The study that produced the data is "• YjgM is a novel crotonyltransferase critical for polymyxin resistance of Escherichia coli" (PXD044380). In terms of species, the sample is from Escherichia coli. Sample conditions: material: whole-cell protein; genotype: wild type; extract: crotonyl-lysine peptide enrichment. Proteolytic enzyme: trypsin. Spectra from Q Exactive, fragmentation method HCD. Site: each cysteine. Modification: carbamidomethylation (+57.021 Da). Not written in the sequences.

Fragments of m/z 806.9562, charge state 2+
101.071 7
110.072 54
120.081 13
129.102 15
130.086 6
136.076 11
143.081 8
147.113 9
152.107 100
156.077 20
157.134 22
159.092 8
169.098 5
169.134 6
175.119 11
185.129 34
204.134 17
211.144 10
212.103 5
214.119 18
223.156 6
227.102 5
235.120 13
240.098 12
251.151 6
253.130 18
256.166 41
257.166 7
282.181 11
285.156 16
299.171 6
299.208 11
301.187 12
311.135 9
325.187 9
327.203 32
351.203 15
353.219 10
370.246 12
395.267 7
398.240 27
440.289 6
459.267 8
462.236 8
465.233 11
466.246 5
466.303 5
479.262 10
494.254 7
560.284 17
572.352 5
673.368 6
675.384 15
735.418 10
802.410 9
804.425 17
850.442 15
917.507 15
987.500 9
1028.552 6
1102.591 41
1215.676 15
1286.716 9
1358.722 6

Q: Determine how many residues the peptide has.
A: Length: 15 residues.

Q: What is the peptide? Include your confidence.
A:
* ALAAALGQIEK(cr)QFGK [99%]

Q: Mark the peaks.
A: 147.113 -> y1; 204.134 -> y2; 351.203 -> y3; 479.262 -> y4; 675.384 -> y5; 804.425 -> y6; 917.507 -> y7; 1102.591 -> y9; 1215.676 -> y10; 1286.716 -> y11; 185.129 -> b2; 256.166 -> b3; 327.203 -> b4; 398.240 -> b5; 129.102 -> y1-H2O; 130.086 -> y1-NH3; 462.236 -> y4-NH3; 1028.552 -> y8-NH3; 157.134 -> a2; 299.208 -> a4; 370.246 -> a5; 214.119 -> internal-AAA; 299.171 -> internal-LGQ; 101.071 -> immonium Q; 120.081 -> immonium F

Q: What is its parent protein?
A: Protein RecA (recA, P0A7G8), residues 10 to 24.

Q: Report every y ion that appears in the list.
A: y1, y2, y3, y4, y5, y6, y7, y9, y10 and y11.

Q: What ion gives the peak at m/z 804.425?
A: What appears at m/z 804.425 is y6, namely the last 6 residues (EKQFGK), charge 1+.

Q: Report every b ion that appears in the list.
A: b2, b3, b4 and b5.